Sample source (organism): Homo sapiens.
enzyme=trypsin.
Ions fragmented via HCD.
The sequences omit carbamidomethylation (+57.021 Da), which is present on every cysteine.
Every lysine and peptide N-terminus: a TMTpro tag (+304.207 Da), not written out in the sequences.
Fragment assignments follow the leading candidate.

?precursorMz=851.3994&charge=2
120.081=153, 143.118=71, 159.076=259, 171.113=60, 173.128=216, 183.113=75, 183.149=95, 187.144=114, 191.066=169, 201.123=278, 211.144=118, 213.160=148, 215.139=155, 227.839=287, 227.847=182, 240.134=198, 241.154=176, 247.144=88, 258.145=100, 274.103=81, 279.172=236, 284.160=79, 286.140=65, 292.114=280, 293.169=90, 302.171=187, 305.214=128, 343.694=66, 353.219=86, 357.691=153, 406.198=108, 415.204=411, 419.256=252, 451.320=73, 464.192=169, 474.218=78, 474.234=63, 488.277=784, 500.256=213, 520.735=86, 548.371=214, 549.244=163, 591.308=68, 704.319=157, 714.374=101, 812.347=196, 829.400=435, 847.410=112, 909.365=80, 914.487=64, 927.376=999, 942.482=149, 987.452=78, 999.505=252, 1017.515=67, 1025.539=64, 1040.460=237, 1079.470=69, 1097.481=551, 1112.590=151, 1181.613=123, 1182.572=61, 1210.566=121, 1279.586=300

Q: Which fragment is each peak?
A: 191.066: y(2)+, 292.114: y(3)+, 419.256: b(1)+, 812.347: b(4)+, 927.376: b(5)+, 1040.460: b(6)+, 1097.481: b(7)+, 1210.566: b(8)+, 274.103: y(3)-H2O+, 474.218: y(5)-H2O+, 488.277: b(2)-H3PO4+, 714.374: b(4)-H3PO4+, 829.400: b(5)-H3PO4+, 909.365: b(5)-H2O+, 942.482: b(6)-H3PO4+, 999.505: b(7)-H3PO4+, 1079.470: b(7)-H2O+, 1112.590: b(8)-H3PO4+, 1279.586: b(9)-H2O+, 1182.572: a(8)+, 143.118: int. LG-CO, 159.076: int. TG, 171.113: int. LG, 173.128: int. LS-CO, 183.113: int. LS-H2O, 187.144: int. LT-CO, 201.123: int. LS, 215.139: int. LT, 240.134: int. GLS-H2O, 258.145: int. GLS, 284.160: int. SLT-H2O, 286.140: int. DLG, 302.171: int. SLT, 305.214: whole tag

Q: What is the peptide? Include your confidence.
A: NS[Phospho]PEDLGLSLTGD (0.99)

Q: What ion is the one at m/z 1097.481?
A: The ion observed at m/z 1097.481 is b(7)+. It represents the first 7 residues (NSPEDLG), charge 1+.

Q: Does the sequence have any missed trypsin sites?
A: Count: 0.

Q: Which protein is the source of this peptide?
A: TP53-binding protein 1 (TP53BP1, Q12888), residues 499 to 511.